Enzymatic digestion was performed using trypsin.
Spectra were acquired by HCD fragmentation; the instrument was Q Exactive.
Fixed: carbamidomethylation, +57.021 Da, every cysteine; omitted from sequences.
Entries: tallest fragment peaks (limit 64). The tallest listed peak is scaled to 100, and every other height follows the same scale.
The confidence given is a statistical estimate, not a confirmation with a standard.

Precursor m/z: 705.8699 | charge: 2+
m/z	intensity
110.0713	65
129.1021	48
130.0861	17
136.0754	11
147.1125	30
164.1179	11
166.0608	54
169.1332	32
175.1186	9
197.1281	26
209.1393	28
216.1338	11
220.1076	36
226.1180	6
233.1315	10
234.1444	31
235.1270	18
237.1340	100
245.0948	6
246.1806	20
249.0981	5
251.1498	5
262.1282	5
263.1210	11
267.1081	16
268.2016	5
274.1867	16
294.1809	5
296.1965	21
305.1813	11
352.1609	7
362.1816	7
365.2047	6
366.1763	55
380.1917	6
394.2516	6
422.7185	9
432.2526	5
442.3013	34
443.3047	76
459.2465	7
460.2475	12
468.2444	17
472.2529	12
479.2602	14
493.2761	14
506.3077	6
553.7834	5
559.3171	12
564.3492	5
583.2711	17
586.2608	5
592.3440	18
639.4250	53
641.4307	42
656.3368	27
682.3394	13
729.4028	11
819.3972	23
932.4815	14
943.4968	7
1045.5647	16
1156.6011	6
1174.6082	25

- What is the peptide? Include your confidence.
  VHELLHVDYASK (prob. 0.99)

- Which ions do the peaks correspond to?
  147.11 y1; 234.14 y2; 305.18 y3; 468.24 y4; 583.27 y5; 682.34 y6; 819.40 y7; 932.48 y8; 1045.56 y9; 1174.61 y10; 656.34 y11++; 237.13 b2; 366.18 b3; 479.26 b4; 592.34 b5; 729.40 b6; 365.20 b6++; 943.50 b8; 472.25 b8++; 553.78 b9++; 129.10 y1-H2O; 130.09 y1-NH3; 216.13 y2-H2O; 1156.60 y10-H2O; 209.14 a2; 564.35 a5; 249.10 int(HE-H2O); 251.15 int(LH); 267.11 int(HE); 352.16 int(HVD); 362.18 int(HEL-H2O); 380.19 int(HEL); 493.28 int(HELL); 110.07 immonium H; 136.08 immonium Y

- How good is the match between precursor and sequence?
  -3.6 ppm, based on a calculated m/z of 705.8724.